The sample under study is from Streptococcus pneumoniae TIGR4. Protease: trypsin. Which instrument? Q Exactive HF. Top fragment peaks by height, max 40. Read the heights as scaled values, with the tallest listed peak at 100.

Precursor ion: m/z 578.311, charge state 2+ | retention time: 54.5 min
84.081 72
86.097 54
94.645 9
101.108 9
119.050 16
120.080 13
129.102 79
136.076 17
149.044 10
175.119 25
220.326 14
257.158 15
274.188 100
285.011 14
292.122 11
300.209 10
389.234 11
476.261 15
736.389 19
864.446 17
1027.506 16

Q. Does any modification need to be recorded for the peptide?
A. No, none.

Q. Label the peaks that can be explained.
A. immonium K-NH3 = 84.08, immonium L/I = 86.10, a1 = 101.11, immonium F = 120.08, immonium Y = 136.08, y1 = 175.12, y2-NH3 = 257.16, y6 = 736.39, y7 = 864.45, y8 = 1027.51

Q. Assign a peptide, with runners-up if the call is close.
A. KYQFLSDVR 99%